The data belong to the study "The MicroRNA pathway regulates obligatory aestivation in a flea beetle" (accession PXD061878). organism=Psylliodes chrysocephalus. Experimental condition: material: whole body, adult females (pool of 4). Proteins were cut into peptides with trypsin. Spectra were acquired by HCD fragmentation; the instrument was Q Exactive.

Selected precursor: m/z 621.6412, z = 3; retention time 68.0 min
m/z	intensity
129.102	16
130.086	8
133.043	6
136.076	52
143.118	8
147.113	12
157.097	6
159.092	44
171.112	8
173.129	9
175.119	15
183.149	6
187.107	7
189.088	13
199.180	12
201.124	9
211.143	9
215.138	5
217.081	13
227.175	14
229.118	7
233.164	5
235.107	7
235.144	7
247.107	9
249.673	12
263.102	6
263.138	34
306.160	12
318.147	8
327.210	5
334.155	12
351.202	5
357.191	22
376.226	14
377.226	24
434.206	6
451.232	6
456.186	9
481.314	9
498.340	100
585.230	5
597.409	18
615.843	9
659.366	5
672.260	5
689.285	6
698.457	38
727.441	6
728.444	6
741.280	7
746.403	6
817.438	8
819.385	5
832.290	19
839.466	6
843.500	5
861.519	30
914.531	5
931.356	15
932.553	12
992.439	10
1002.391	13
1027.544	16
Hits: {"SPGWDEC[Carbamidomethyl]VAYTVPLIR": 0.99}
Modifications: carbamidomethylation on C7 | Elemental formula: C84H127N21O25S | Calculated mass: 1861.9033 Da | Error: -0.8 ppm | Bond coverage: 8 of 15 | Protein: NIPSNAP domain-containing protein (PSYICH_LOCUS609, A0A9P0G696) | Organism: Psylliodes chrysocephalus | Precursor neutral mass: 1861.902 Da | Stretches of unproven order: S1-E6, P13-I15
Fragment annotation:
175.12 → y1
498.34 → y4
249.67 → y4^2+
597.41 → y5
698.46 → y6
861.52 → y7
932.55 → y8
672.26 → b6
832.29 → b7
931.36 → b8
1002.39 → b9
481.31 → y4-NH3
843.50 → y7-H2O
914.53 → y8-H2O
157.10 → a2
143.12 → int VA-CO
171.11 → int VA
173.13 → int TV-CO
183.15 → int PL-CO
199.18 → int LI-CO
201.12 → int TV
211.14 → int PL
227.18 → int LI
235.11 → int AY
456.19 → int PGWD
585.23 → int PGWDE
133.04 → immonium C(cam)
136.08 → immonium Y
159.09 → immonium W